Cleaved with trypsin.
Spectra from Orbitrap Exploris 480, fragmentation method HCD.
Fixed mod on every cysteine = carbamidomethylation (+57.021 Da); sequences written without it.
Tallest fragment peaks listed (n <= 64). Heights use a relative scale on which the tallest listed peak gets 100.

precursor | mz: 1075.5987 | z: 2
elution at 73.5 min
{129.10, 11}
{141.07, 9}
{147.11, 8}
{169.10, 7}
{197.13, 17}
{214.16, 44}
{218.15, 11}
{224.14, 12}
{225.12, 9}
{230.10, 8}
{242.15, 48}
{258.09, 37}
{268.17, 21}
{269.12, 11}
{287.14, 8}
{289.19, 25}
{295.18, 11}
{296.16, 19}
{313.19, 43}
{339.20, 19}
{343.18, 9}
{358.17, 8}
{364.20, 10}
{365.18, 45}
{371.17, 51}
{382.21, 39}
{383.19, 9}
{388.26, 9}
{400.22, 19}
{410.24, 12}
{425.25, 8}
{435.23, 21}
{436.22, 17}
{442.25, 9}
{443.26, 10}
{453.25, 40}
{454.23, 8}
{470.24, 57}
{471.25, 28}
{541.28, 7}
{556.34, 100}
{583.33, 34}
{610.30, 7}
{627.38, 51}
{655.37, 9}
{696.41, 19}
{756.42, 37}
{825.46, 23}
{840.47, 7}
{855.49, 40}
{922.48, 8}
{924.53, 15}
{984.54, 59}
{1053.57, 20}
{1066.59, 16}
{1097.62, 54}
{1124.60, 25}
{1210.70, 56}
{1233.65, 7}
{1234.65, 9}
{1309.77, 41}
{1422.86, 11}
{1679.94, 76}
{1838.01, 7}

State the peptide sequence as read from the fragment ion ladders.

The neutral mass calculated from the precursor m/z 1075.5987 and charge 2+ is 2149.183 Da.

y-ion series, C-terminus onward, starting at 19.018 (water plus a proton):
y1 147.11: +128.09 = K
y2 218.15: +71.04 = A
y3 289.19: +71.04 = A
y4 388.26: +99.07 = V
y6 556.34: +168.08 = possibly A + P (order not shown)
y7 627.38: +71.04 = A
y8 756.42: +129.04 = E
y9 855.49: +99.07 = V
y10 984.54: +129.05 = E
y11 1097.62: +113.08 = L/I
y12 1210.70: +113.08 = L/I
y13 1309.77: +99.07 = V
y14 1422.86: +113.09 = L/I
y16 1679.94: +257.08 = possibly C(+57.02) + P (order not shown)
y18 1838.01: +158.07 = possibly A + S, or G + T (order not shown)
From the final y ion to the whole peptide (MH+): 312.18 = a gap that this step does not resolve

Beginning at a proton (1.007), read the b ions from the N-terminus:
b2 242.15: +241.14 = possibly L/I + Q (order not shown)
b3 313.19: +71.04 = A
b4 400.22: +87.03 = S
b5 471.25: +71.03 = A
b? 1053.57: +582.32 = a gap that this step does not resolve

Putting the steps together: [gap 241.14]ASA[gap 257.08]LVLLEVEA[gap 168.08]VAAK. This is not a full sequence. Mass does not tell L from I, so L stands for either.

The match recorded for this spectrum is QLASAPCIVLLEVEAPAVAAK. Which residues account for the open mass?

241.14 = QL (calculated 241.143)
257.08 = PC(cam) (calculated 257.083)
168.08 = PA (calculated 168.090)
Whole peptide: calculated 2149.182 Da, measured 2149.183.

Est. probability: 99%
Matched peaks: y6 556.34, y16 1679.94, y10 984.54, internal PCIV 470.24, y12 1210.70, y11 1097.62, y7 627.38, internal PCI 371.17, b2 242.15, a2 214.16, b3 313.19, y13 1309.77, b5-18 453.25, y9 855.49, b4-18 382.21, internal PC 258.09, y8 756.42, internal PCIVL 583.33, b5 471.25, y3 289.19, internal PAV 268.17, b10 1053.57, b3-17 296.16, internal PCIVLL 696.41, internal APAV 339.20, b4 400.22, precursor-18^2+ 1066.59, internal PAVAA 410.24, b2-18 224.14, b3-18 295.18, y14 1422.86, y1-18 129.10, y2 218.15, a5 443.26, b2-17 225.12, y4 388.26, y1 147.11, b9-18 922.48, b5-17 454.23, internal PC-28 230.10, y16^2+ 840.47, internal AP 169.10, y18 1838.01